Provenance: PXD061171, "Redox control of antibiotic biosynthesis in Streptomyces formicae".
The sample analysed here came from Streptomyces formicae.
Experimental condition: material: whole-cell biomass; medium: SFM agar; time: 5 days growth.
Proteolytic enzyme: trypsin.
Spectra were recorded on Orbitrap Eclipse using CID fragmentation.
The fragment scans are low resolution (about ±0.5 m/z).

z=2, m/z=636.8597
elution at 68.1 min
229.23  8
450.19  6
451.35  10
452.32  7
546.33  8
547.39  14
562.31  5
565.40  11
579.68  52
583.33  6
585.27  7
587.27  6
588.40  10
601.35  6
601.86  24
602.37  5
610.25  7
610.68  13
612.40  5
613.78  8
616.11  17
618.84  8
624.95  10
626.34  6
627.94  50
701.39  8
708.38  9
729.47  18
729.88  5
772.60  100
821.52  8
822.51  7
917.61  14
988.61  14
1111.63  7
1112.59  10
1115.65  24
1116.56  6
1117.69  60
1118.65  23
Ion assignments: 588.40 b3; 701.39 b4; 917.61 b6; 988.61 b7; 1117.69 b8; 627.94 p-H2O++; 1118.65 b8 M+1
Potential peptides:
#1 (+304.21)-VLALSEAEH [0.95]
Formula: C50[13C]7H94N12[15N]2O18
Monoisotopic mass: 1271.7046 Da
Precursor error: +0.2 ppm
Intensity explained: 29%
Bonds covered: 5 of 8
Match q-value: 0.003
Source protein: Putative DNA-binding protein (KY5_4161c, A0A291QBU7)
Protein's organism: Streptomyces formicae
Neutral mass: 1271.705 Da
Peptide ends: one end was not made by the enzyme